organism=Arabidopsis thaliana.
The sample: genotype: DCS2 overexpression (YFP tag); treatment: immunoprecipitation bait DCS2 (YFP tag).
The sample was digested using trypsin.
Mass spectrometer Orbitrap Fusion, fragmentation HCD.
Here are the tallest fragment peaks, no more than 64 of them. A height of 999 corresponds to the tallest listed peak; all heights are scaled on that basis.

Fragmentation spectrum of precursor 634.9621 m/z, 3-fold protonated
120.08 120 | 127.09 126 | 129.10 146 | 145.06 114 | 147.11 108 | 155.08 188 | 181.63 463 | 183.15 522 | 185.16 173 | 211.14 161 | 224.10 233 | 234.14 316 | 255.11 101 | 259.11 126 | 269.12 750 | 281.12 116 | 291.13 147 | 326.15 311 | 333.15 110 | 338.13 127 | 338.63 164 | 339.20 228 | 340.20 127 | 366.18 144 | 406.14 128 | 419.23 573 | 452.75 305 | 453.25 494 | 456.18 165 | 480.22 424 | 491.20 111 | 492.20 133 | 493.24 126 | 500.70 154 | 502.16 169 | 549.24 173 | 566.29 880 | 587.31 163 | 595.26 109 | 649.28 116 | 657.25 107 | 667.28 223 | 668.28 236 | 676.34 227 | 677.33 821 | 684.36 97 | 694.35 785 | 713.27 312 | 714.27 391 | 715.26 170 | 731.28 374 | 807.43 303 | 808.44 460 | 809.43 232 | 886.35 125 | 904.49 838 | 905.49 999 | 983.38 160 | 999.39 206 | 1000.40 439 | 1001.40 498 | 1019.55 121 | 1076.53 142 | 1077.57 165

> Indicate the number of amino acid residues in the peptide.
21 amino acid residues.

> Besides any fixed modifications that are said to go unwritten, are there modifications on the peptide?
Yes. Modification entry: oxidation on M5.

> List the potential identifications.
* SGGGM[Oxidation]GGPGGPGNPLQFGQSK, probability 0.99

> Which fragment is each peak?
F immonium	120.08
y_1-H2O	129.10
b_2	145.06
y_1	147.11
y_2	234.14
b_4	259.11
int PGN	269.12
int GPGN	326.15
int QFG	333.15
int PLQ	339.20
int PGNP	366.18
b_5	406.14
y_4	419.23
y_8(2+)	452.75
int NPLQ	453.25
int PGGPGN	480.22
y_5	566.29
b_10-CH4SO	667.28
y_6-H2O	676.34
y_6-NH3	677.33
y_6	694.35
b_10-H2O	713.27
b_10	731.28
y_7	807.43
y_8	904.49
b_13	999.39